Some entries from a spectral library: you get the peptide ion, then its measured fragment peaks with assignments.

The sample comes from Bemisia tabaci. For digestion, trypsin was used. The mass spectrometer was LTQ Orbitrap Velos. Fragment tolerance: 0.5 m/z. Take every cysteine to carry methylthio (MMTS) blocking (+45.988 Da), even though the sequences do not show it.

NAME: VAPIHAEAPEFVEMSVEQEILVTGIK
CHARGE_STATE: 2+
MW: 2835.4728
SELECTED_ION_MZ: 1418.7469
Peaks
490.26,11 "a5"
548.31,8
589.21,10 "b6"
619.26,30
620.33,10
630.44,7 "y6"
647.38,6
690.42,13 "a7"
692.58,5
718.30,17 "b7"
719.39,9 "b7 iso1"
780.47,5
789.43,33 "b8"
790.42,27
957.49,6
988.32,7
1001.51,6
1091.23,8
1129.55,7 "y10"
1130.54,12
1162.46,12 "b11"
1163.48,13
1220.38,9
1228.85,42 "y22^2"
1229.83,32
1239.55,6
1247.70,7
1251.82,7
1261.52,27 "b12"
1262.50,10 "b12 iso1"
1263.60,8
1291.35,12
1315.65,15 "y12"
1316.68,12 "y12 iso1"
1317.55,6
1325.33,8
1333.83,94 "y24^2"
1334.65,100
1369.46,6
1390.38,6
1391.42,9
1392.56,9
1401.68,9
1446.53,10 "y13"
1447.65,11 "y13 iso1"
1521.61,13 "b14"
1522.57,7 "b14 iso1"
1523.71,6
1575.64,23 "y14"
1576.58,34
1580.52,5
1674.76,15 "y15"
1675.72,19 "y15 iso1"
1676.75,7
1689.67,13 "b16-H2O"
1690.65,7 "b16-H2O iso1"
1707.71,6 "b16"
1804.99,5
1821.75,9 "y16"
1823.78,8
1836.82,7 "b17"
1837.56,6
1861.59,5
1951.98,6
END
Certainty: secure

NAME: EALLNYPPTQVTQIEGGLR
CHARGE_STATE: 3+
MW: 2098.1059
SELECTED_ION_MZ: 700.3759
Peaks
402.46,27
403.51,10
523.18,9
531.25,56 "y5"
532.20,9 "y5 iso1"
555.31,11
556.23,15
570.38,42
591.21,9
613.93,22 "b11^2"
616.19,9
627.17,17
632.55,17
643.34,37
644.36,56 "y6"
645.37,14 "y6 iso1"
650.04,21 "y12^2"
655.40,10
664.40,12 "b12^2"
668.57,11
669.40,10
682.18,10
682.82,9
683.44,10
686.27,26
687.32,31 "b6-NH3"
688.41,16 "b6-NH3 iso1"
689.46,100 "y13-H2O^2"
690.61,15
691.58,29
704.36,11 "b6"
719.61,9
728.52,15 "b13^2"
748.14,23
752.39,9
756.34,39
757.38,25
770.68,9
771.47,12
772.38,24 "y7"
773.38,9 "y7 iso1"
780.00,25 "y14^2"
785.12,41 "b14^2"
786.02,9
804.93,11
837.02,20 "y15^2"
837.96,9
849.59,20 "b15^2"
858.12,37
858.96,31
862.02,26
873.35,37 "y8"
874.53,13 "y8 iso1"
893.55,11 "y16^2"
918.47,25
919.38,13
963.07,27 "b18^2"
972.56,11 "y9"
976.36,20
977.47,11
994.36,13
1139.37,21
1140.36,12
1226.53,10 "b11"
END
Certainty: secure

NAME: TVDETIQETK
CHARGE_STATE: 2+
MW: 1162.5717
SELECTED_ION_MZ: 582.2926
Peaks
173.11,8 "a2"
201.05,14 "b2"
316.38,4
359.45,3
377.43,4
417.51,2
426.51,4
445.22,5 "b4"
473.39,2
482.42,3
483.52,3
505.26,12 "y4"
506.30,2 "y4 iso1"
510.22,2
523.37,4
527.53,3
528.31,4
531.58,4
532.32,4
540.30,6
546.24,5 "b5"
547.11,3
549.28,3
555.40,2
558.76,3
561.14,3
564.33,16
565.01,14
566.93,2
568.50,3
569.99,48
570.74,31
572.38,6
573.43,32 "parent-H2O^2"
618.29,10 "y5"
619.29,2 "y5 iso1"
623.28,4
641.30,6 "b6-H2O"
646.11,3
659.28,5 "b6"
663.34,5
664.41,2
702.50,3
711.08,3
719.35,14 "y6"
720.44,4 "y6 iso1"
741.53,2
749.66,5
758.43,4
769.32,2 "b7-H2O"
776.34,5
777.40,2
778.45,3
787.45,4 "b7"
848.36,9 "y7"
898.27,3
916.42,3 "b8"
945.30,4
946.29,4
963.32,100 "y8"
964.31,32 "y8 iso1"
999.35,3 "b9-H2O"
1017.28,2
1018.31,2
END
Certainty: secure

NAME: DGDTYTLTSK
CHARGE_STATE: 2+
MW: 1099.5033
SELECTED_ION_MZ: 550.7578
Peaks
234.23,2 "y2"
288.15,5 "b3"
289.29,1
335.43,9 "y3"
336.45,2
360.49,2
371.37,4
389.35,12 "b4"
390.39,1 "b4 iso1"
424.67,1
448.40,5 "y4"
449.52,6
455.87,2
459.08,5
464.69,1
481.81,2
484.40,2
489.28,1
490.49,1
506.27,2
516.30,3
519.17,3
519.89,3
520.74,2
523.91,4
525.90,3
528.55,2
529.51,3
530.61,1
531.29,6 "y5-H2O"
532.80,27
534.16,9 "b5-H2O"
535.20,2 "b5-H2O iso1"
537.92,8
538.85,2
541.71,100 "parent-H2O^2"
620.23,2
622.29,2
623.45,1
635.12,2 "b6-H2O"
653.22,3 "b6"
661.47,3
683.96,1
699.42,1
703.63,1
709.44,2
710.57,1
712.36,24 "y6"
713.37,5 "y6 iso1"
715.92,2
730.11,2
748.23,5 "b7-H2O"
753.17,3
753.85,2
766.30,9 "b7"
767.46,2 "b7 iso1"
813.39,17 "y7"
814.41,4 "y7 iso1"
849.29,3 "b8-H2O"
867.30,3 "b8"
897.33,4
898.31,3
916.50,2
928.45,5 "y8"
END
Certainty: secure

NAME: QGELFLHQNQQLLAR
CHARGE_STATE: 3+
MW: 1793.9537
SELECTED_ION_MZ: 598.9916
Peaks
246.16,3 "y2"
359.54,7
365.44,3
383.26,5
390.76,2
404.49,6
405.26,2
410.50,3
411.51,9
412.89,3
468.50,18 "b8-H2O^2"
472.44,15 "y4"
473.47,3 "y4 iso1"
477.03,8
485.99,9 "y8^2"
494.43,2
525.46,12 "b9-H2O^2"
530.22,3
534.02,2
537.36,3
545.86,4
554.39,26 "y9^2"
557.26,6 "b5-H2O"
558.24,13 "b5-NH3"
559.33,4 "b5-NH3 iso1"
575.36,2 "b5"
579.60,2
581.05,4
582.01,15
583.24,5
587.56,100
588.36,4
589.64,16
590.30,5
593.03,36 "parent-H2O^3"
602.66,3
610.99,31 "y10^2"
636.32,2
645.48,3
653.66,15
654.46,3
670.35,15 "b6-H2O"
671.37,6
676.15,10
684.50,46 "y11^2"
685.49,3
710.41,17
711.35,2
728.46,8 "y6"
741.11,23 "y12^2"
766.74,4
796.55,4
802.24,4
805.64,18 "y13^2"
806.47,2
807.41,8 "b7-H2O"
808.43,7
834.11,4 "y14^2"
842.40,11 "y7"
843.46,5 "y7 iso1"
889.56,3
936.50,3
970.48,10 "y8"
971.47,2 "y8 iso1"
END
Certainty: secure